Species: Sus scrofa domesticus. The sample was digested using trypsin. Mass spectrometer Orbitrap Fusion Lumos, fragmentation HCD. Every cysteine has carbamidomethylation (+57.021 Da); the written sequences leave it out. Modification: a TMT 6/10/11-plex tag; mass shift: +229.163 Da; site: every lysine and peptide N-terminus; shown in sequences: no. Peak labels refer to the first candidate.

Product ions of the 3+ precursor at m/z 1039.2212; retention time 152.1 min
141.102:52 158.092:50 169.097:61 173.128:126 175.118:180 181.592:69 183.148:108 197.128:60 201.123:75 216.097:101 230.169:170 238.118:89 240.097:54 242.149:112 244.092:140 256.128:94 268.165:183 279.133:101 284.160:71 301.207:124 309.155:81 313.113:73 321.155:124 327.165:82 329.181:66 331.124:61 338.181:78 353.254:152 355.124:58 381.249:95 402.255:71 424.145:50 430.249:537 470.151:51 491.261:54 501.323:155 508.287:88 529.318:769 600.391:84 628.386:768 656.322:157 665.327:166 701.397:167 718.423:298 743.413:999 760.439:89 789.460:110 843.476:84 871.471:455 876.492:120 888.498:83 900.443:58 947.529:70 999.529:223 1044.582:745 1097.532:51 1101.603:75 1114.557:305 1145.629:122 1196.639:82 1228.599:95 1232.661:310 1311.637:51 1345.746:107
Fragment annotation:
175.118 y1
338.181 y2
508.287 y4
718.423 y6
789.460 y7
876.492 y8
947.529 y9
1044.582 y10
1145.629 y11
1232.661 y12
1345.746 y13
301.207 b1
430.249 b2
529.318 b3
628.386 b4
743.413 b5
871.471 b6
999.529 b7
1114.557 b8
1228.599 b9
158.092 y1-NH3
321.155 y2-NH3
491.261 y4-NH3
701.397 y6-NH3
1097.532 b8-NH3
1311.637 b10-H2O
402.255 a2
501.323 a3
600.391 a4
843.476 a6
141.102 internal-PA-CO
169.097 internal-PA
173.128 internal-LS-CO
201.123 internal-LS
216.097 internal-NT
238.118 internal-PAS-H2O
242.149 internal-LQ
244.092 internal-DQ
256.128 internal-PAS
268.165 internal-PIG
313.113 internal-DNT-H2O
327.165 internal-PASA
329.181 internal-NTL
331.124 internal-DNT
381.249 internal-PIGL
230.169 tag ion
Suggested sequence: AEVVDQQDNTLSLQLSTPASAPIGLYR
Chance of being right: 0.99
Modified residues: only the fixed ones; Chemical formula: C133[13C]4H224N35[15N]O46; Error: +0.6 ppm; Intensity explained: 85%; Bond coverage: 20 of 26; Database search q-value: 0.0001; From protein: Protein-glutamine gamma-glutamyltransferase 2 (TGM2, A0A0B8RZZ6); Residues whose order the peaks leave open: T10-Q14, P22-I23, G24-L25